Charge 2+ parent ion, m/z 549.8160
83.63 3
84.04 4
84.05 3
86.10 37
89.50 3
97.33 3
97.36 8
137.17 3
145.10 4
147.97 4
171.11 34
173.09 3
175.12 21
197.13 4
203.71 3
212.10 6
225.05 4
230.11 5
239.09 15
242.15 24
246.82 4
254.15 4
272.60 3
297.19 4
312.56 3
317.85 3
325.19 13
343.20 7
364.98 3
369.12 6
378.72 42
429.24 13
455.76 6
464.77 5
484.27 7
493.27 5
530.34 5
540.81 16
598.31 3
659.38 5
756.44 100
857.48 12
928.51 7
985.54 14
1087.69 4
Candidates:
1) LGATPEQVKR | 0.99
Modified residues: none | Calculated monoisotopic mass: 1097.6193 Da | Bond coverage: 7 of 9 | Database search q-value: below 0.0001 | Source protein: Aromatic-amino-acid aminotransferase (tyrB, P95468) | Protein positions: 348-357 | Order not fixed by the main ion series: Q7-K9
Assignments: 84.04 is immonium E-H2O; 86.10 is immonium L/I; 145.10 is int. AT-CO; 171.11 is b2; 173.09 is int. AT; 175.12 is y1; 212.10 is int. GAT-H2O; 230.11 is int. GAT; 242.15 is b3; 325.19 is b4-H2O; 343.20 is b4; 378.72 is y6²⁺; 429.24 is y7²⁺; 455.76 is y8-H2O²⁺; 464.77 is y8²⁺; 484.27 is y9-H2O²⁺; 493.27 is y9²⁺; 530.34 is y4; 540.81 is p-H2O²⁺; 659.38 is y5; 756.44 is y6; 857.48 is y7; 928.51 is y8; 985.54 is y9

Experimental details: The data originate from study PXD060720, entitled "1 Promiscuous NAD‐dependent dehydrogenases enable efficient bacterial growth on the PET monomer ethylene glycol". The biological source of the sample is Paracoccus denitrificans SD1. Experimental condition: material: cells. The protease here was trypsin. Mass spectrometer: Orbitrap Exploris 480. Fragmentation method: HCD.